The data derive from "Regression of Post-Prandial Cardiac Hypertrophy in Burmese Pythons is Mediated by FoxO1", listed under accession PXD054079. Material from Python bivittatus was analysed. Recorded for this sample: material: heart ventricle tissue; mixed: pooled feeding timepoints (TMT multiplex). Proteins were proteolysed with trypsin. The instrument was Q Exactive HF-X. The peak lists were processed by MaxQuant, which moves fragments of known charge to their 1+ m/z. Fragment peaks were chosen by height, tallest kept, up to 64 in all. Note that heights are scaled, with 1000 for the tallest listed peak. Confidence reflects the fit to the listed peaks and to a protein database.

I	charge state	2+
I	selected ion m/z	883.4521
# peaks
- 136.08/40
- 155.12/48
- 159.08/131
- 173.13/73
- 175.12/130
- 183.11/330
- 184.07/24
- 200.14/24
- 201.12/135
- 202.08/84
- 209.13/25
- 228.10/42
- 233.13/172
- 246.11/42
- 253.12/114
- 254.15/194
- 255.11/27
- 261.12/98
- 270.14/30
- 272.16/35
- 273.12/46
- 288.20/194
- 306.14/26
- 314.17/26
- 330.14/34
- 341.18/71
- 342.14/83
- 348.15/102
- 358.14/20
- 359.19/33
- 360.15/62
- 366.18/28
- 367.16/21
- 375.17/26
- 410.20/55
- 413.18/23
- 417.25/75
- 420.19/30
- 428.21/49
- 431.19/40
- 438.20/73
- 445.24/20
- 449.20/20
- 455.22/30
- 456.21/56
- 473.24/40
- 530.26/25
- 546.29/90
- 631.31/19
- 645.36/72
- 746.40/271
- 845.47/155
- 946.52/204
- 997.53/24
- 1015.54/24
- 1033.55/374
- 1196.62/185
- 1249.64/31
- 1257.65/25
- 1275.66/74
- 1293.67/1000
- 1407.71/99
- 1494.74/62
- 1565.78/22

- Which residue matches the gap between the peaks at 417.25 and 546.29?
  The gap amounts to 129.04; the matching residue is glutamate (E) at residue mass 129.04.

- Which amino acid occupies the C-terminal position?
  Arginine, written R.

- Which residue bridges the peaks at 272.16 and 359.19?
  Gap 87.03: serine (S), residue mass 87.03.

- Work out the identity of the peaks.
  175.12 → y1
288.20 → y2
417.25 → y3
546.29 → y4
645.36 → y5
746.40 → y6
845.47 → y7
946.52 → y8
1033.55 → y9
1196.62 → y10
1293.67 → y11
1407.71 → y12
1494.74 → y13
1565.78 → y14
201.12 → b2
272.16 → b3
359.19 → b4
473.24 → b5
1015.54 → y9-H2O
1275.66 → y11-H2O
183.11 → b2-H2O
254.15 → b3-H2O
341.18 → b4-H2O
455.22 → b5-H2O
456.21 → b5-NH3
173.13 → a2
445.24 → a5
159.08 → internal-SA
184.07 → internal-SN-H2O
202.08 → internal-SN
228.10 → internal-SAS-H2O
233.13 → internal-PY-CO
246.11 → internal-SAS
255.11 → internal-ASN-H2O
261.12 → internal-PY
273.12 → internal-ASN
360.15 → internal-SASN
375.17 → internal-NPY
449.20 → internal-PYST
136.08 → imm(Y)

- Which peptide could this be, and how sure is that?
  ISASNPYSTVTVEEIR
Estimated probability: 99%
Competing matches: none found

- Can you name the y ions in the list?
  y1, y2, y3, y4, y5, y6, y7, y8, y9, y10, y11, y12, y13 and y14.

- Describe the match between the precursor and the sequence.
  The mass error is +0.1 ppm, as the calculated m/z is 883.4520.

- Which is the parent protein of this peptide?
  Alpha-actinin-2 (LOC103049266, A0A9F2WJN7), residues 521 to 536.

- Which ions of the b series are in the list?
  b2, b3, b4 and b5.